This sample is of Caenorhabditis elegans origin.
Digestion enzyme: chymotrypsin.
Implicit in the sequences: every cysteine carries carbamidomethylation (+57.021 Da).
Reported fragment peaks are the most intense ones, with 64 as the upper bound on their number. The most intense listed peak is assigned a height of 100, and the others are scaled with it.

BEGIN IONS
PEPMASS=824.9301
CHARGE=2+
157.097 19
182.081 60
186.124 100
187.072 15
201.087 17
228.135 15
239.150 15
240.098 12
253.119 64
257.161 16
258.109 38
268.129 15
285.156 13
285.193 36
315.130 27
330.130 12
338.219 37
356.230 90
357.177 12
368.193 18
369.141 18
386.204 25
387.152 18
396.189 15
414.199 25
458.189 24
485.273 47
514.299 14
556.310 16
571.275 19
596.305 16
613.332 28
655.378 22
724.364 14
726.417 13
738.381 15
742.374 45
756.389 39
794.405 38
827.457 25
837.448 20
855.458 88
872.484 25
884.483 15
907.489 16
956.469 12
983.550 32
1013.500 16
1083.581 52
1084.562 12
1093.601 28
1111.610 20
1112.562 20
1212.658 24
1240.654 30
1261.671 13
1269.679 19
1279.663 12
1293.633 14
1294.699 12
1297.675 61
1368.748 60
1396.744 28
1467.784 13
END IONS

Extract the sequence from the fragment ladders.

Given a precursor m/z of 824.9301 and a charge of 2+, the neutral mass equals 1647.846 Da.

Start at 19.018 (water plus a proton) and follow the y series from the C-terminus:
y1 182.081: +163.063 = Y
y2 253.119: +71.038 = A
y? 794.405: +541.286 = a gap of unknown composition
y? 907.489: +113.084 = L/I
y? 1293.633: +386.144 = a gap of unknown composition
Subtract the last y ion from the whole peptide (MH+): 355.22 = a gap of unknown composition

b series, reading in from the N-terminus, initial value a proton (1.007):
b? 157.097: +156.090 = perhaps R, or G + V (order unknown)
b? 285.193: +128.096 = K
b? 356.230: +71.037 = A
b? 485.273: +129.043 = E
b? 742.374: +257.101 = perhaps A + W, or C(+57.02) + P, or E + Q (order unknown)
b? 855.458: +113.084 = L/I
b? 983.550: +128.092 = K
b? 1111.610: +128.060 = Q
b? 1240.654: +129.044 = E
b? 1297.675: +57.021 = G
b? 1396.744: +99.069 = V
b? 1467.784: +71.040 = A
What is left from the last b ion to MH+ less water: 163.06 = Y

Partial sequence: [gap 156.090]KAE[gap 257.101]LKQEGVAY. L stands for leucine or isoleucine, which have the same mass.

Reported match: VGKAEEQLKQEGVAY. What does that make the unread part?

156.090 Da is VG, whose residues add up to 156.090.
257.101 Da is EQ, whose residues add up to 257.101.
Total: 1647.847 Da calculated, 1647.846 Da from the precursor.

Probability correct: 0.98
Annotated peaks:
mz,ion
182.081,y1
253.119,y2
794.405,y7
907.489,y8
1293.633,y11
157.097,b2
285.193,b3
356.230,b4
485.273,b5
742.374,b7
855.458,b8
983.550,b9
1111.610,b10
556.310,b10^2
1240.654,b11
1297.675,b12
1396.744,b13
1467.784,b14
738.381,y13-17^2
338.219,b4-18
596.305,b6-18
724.364,b7-18
837.448,b8-18
1093.601,b10-18
1279.663,b12-18
1212.658,a11
1269.679,a12
1368.748,a13
186.124,internal GK
187.072,internal EG
201.087,internal AE
228.135,internal GVA
240.098,internal EQ-18
257.161,internal KQ
258.109,internal EQ
315.130,internal QEG
330.130,internal AEE
357.177,internal EGVA
368.193,internal KQE-18
369.141,internal EEQ-18
386.204,internal KQE
387.152,internal EEQ
414.199,internal QEGV
458.189,internal AEEQ